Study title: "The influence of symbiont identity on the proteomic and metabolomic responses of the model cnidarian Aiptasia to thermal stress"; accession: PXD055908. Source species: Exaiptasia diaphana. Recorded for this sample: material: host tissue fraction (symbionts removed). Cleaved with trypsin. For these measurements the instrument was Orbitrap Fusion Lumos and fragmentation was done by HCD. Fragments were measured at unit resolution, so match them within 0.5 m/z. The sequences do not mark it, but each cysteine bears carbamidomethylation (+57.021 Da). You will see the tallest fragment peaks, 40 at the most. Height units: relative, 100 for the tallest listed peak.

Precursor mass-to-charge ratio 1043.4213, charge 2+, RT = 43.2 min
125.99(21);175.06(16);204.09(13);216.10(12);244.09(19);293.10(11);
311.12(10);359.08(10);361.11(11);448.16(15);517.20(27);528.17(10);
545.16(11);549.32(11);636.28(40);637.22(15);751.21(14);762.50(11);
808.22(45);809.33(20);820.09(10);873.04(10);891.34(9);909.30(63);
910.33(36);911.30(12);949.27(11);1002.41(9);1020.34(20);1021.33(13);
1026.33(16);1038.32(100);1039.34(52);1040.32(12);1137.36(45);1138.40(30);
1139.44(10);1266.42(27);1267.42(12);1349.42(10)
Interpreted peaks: y1 +R 175.06 | y2 +W 361.11 | y3 +S 448.16 | y4 +T 549.32 | y5 +S 636.28 | y6 +D 751.21 | y7 +G 808.22 | y8 +T 909.30 | y9 +E 1038.32 | y10 +V 1137.36 | y11 +E 1266.42 | b2 +NE 244.09 | b3 +D 359.08 | b5 +GE 545.16 | b7 +QM[Oxidation] 820.09 | b8 +E 949.27 | y8-H2O 891.34 | y9-H2O 1020.34 | b5-NH3 528.17 | a2 216.10 | y5 isotope 637.22 | y7 isotope 809.33 | y8 isotope 910.33 | y9 isotope 1039.34 | y10 isotope 1138.40 | y11 isotope 1267.42
Proposed peptide: NEDGEQM[Oxidation]EVETGDSTSWR
Est. probability: 99%
Modified residues: oxidation on M7 | Molecular formula: C82H124N24O38S | Share of listed intensity explained: 78% | Cleavages seen: 14 of 17 | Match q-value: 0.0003 | Organism: Exaiptasia diaphana | Order taken from the database: N1-E2, G4-E5, Q6-M7